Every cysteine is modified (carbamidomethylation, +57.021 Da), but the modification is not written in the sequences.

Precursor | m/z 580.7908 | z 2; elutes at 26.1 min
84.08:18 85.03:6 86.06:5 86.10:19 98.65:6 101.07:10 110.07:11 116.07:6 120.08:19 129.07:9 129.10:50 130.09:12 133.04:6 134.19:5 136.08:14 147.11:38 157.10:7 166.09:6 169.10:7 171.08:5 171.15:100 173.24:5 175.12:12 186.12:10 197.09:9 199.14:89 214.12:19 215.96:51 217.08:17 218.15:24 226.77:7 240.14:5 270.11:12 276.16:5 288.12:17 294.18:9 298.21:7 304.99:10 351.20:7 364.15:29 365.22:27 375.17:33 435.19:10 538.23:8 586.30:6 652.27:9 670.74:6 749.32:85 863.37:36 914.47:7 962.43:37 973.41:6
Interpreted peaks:
m/z 147.11: y(1) +K
m/z 538.23: y(5)
m/z 652.27: y(6) +N
m/z 749.32: y(7) +P
m/z 375.17: y(7) 2+
m/z 863.37: y(8) +N
m/z 962.43: y(9) +V
m/z 199.14: b(2) +VV
m/z 298.21: b(3) +V
m/z 129.10: y(1)-H2O
m/z 130.09: y(1)-NH3
m/z 186.12: y(2)-H2O
m/z 171.15: a(2)
m/z 214.12: int VN
m/z 84.08: imm(K-NH3)
m/z 133.04: imm(C(cam))
Peptide: VVVNPNSSCGK, probability 0.99
PTMs: only the fixed ones
Calculated mass: 1159.5656 Da
Error: +1.3 ppm
Matched intensity: 57%
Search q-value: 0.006
Measured neutral mass: 1159.567 Da
Order taken from the database: S7-G10

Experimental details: Peptides were produced with trypsin as the protease. Fragmentation: HCD; instrument: Q Exactive HF-X.